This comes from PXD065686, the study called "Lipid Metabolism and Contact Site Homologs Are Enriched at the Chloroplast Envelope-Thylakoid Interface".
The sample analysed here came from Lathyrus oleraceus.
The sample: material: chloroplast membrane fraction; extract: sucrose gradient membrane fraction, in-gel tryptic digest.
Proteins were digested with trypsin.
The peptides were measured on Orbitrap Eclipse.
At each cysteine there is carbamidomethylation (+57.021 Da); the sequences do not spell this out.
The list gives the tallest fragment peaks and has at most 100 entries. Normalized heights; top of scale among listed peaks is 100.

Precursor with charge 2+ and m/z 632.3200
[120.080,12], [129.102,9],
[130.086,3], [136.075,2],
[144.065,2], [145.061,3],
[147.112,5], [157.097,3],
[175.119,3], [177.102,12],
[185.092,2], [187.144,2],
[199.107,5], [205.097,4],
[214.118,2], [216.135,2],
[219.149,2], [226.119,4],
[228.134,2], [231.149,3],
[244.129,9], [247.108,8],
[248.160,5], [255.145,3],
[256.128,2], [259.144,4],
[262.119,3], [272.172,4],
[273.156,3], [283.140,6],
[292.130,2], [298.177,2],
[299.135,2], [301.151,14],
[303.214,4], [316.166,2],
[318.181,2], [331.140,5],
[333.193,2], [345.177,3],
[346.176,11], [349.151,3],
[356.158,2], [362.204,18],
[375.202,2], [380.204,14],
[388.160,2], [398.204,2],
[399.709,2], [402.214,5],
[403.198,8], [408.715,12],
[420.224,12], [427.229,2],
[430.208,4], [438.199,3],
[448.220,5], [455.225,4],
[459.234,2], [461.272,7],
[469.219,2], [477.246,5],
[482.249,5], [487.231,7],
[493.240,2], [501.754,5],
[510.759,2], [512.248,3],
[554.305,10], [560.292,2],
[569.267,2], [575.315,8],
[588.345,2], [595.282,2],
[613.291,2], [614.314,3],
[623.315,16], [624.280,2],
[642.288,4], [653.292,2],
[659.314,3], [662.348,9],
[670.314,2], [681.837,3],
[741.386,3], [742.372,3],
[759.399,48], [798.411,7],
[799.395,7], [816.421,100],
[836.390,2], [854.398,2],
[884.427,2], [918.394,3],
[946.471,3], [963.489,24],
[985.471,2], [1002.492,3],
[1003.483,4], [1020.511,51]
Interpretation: SGVGFGPSNVNTK
Confidence: 0.99
Other contenders: nothing close
Modifications: none
Chemical formula: C54H86N16O19
Calculated monoisotopic mass: 1262.6255 Da
Error: -0.1 ppm
Backbone bonds with an ion: 11 of 12
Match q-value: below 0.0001
Source protein: Protein LOW PSII ACCUMULATION 2, chloroplastic (KIW84_074774, A0A9D4ZYK2)
Explained peaks: 147.112 is y1; 248.160 is y2; 362.204 is y3; 461.272 is y4; 575.315 is y5; 662.348 is y6; 759.399 is y7; 380.204 is y7²⁺; 816.421 is y8; 408.715 is y8²⁺; 963.489 is y9; 482.249 is y9²⁺; 1020.511 is y10; 510.759 is y10²⁺; 560.292 is y11²⁺; 145.061 is b2; 244.129 is b3; 301.151 is b4; 448.220 is b5; 129.102 is y1-H2O; 130.086 is y1-NH3; 345.177 is y3-NH3; 741.386 is y7-H2O; 742.372 is y7-NH3; 798.411 is y8-H2O; 799.395 is y8-NH3; 399.709 is y8-H2O²⁺; 946.471 is y9-NH3; 1002.492 is y10-H2O; 1003.483 is y10-NH3; 501.754 is y10-H2O²⁺; 226.119 is b3-H2O; 283.140 is b4-H2O; 430.208 is b5-H2O; 487.231 is b6-H2O; 884.427 is b10-H2O; 216.135 is a3; 273.156 is a4; 420.224 is a5; 623.315 is precursor-H2O²⁺; 157.097 is int GV; 177.102 is int GF-CO; 185.092 is int PS; 205.097 is int GF; 214.118 is int NV; 262.119 is int GFG; 299.135 is int PSN; 356.158 is int GPSN; 398.204 is int PSNV; 512.248 is int PSNVN; 613.291 is int PSNVNT; 120.080 is imm(F)